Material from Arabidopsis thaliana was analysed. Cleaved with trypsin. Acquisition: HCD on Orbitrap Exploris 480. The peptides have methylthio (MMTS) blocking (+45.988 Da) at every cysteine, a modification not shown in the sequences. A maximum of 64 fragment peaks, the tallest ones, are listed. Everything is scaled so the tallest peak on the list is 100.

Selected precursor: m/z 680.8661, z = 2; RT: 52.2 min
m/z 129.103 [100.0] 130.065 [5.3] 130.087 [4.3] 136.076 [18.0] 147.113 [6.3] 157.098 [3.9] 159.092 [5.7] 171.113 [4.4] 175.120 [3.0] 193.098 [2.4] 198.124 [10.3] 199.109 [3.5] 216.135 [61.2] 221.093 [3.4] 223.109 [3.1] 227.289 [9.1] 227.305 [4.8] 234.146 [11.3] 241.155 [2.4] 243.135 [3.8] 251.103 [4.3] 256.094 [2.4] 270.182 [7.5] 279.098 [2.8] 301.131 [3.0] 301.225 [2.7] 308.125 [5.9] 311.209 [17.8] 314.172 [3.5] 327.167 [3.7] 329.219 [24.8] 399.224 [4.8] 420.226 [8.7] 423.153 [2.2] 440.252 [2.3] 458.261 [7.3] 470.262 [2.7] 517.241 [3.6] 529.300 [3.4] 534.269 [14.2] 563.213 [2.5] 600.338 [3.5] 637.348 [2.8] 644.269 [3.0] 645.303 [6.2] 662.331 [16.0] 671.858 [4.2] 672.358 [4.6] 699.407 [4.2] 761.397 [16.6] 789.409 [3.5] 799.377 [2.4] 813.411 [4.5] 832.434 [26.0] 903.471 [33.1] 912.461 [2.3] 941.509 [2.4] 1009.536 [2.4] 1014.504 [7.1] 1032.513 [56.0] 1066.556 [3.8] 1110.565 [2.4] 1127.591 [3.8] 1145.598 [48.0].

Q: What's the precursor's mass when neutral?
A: The m/z less the proton mass (1.00728), all multiplied by 2, is 1359.718 Da.

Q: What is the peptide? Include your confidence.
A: SKIEAAVQNWSK
Confidence: very strong

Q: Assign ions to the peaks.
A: 129.103 is y1-H2O, 216.135 is b2, 1032.513 is y9, 1145.598 is y10, 903.471 is y8, 832.434 is y7, 329.219 is b3, 311.209 is b3-H2O, 761.397 is y6, 662.331 is y5, 534.269 is y4, 234.146 is y2, 198.124 is b2-H2O, 420.226 is y3, 458.261 is b4, 1014.504 is y9-H2O, 147.113 is y1, 645.303 is y5-NH3, 159.092 is imm(W), 672.358 is prec-NH3++, 171.113 is internal AV, 130.087 is y1-NH3, 671.858 is prec-H2O++, 699.407 is b7, 243.135 is internal IE, 1127.591 is b10, 517.241 is y4-NH3, 314.172 is internal IEA, 600.338 is b6, 199.109 is b2-NH3, 529.300 is b5, 301.131 is internal NW, 637.348 is y11++, 301.225 is a3, 941.509 is b9, 1110.565 is b10-NH3, 440.252 is b4-H2O

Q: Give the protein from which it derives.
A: Sucrose-phosphate synthase 1 (SPS1, Q94BT0), residues 727 to 738.

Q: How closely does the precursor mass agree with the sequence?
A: By calculation the m/z is 680.8646, which means an error of +2.2 ppm.